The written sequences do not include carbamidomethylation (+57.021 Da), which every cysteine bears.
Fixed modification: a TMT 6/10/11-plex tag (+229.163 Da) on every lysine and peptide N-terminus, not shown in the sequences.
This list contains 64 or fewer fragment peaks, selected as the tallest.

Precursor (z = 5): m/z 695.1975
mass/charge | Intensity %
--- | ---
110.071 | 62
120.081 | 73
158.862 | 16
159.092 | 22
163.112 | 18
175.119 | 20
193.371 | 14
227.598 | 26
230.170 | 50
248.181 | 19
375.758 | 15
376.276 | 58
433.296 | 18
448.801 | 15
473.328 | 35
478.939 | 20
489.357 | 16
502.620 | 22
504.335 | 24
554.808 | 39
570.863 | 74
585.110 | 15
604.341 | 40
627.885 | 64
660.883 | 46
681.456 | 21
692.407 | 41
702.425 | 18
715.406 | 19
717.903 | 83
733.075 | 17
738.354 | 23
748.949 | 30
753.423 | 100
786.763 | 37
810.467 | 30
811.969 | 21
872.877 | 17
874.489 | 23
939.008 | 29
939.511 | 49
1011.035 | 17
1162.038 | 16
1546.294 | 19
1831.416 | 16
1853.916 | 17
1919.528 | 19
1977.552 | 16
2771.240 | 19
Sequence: TMSKSDVLNALEEVIENPFYKK (confidence 99%)
PTMs: only the fixed ones
Chemical formula: C146[13C]16H263N31[15N]4O45S
Calculated mass: 3470.9506 Da
Intensity explained: 54%
Bonds covered: 13 of 21
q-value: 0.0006
Measured neutral mass: 3470.951 Da
Order not shown by the fragments: T1-D6, L11-E12, P18-F19, Y20-K21
Peak labels: 120.081 imm F | 230.170 tag ion | 376.276 y(1) | 448.801 y(3)^2 | 554.808 b(6)^2 | 570.863 y(5)^2 | 604.341 b(7)^2 | 627.885 y(6)^2 | 660.883 b(8)^2 | 692.407 y(7)^2 | 717.903 b(9)^2 | 748.949 y(8)^2 | 753.423 b(10)^2 | 874.489 b(12)^2 | 939.008 b(13)^2 | 939.511 b(13)^2 13C

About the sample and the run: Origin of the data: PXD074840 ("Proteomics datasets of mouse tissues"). Sample species: Mus musculus. Sample details: strain: C57BL/6N; sex: male and female mixed in TMT set. Enzymatic digestion was performed using trypsin. MS2 spectra: HCD, acquired on Orbitrap Exploris 240.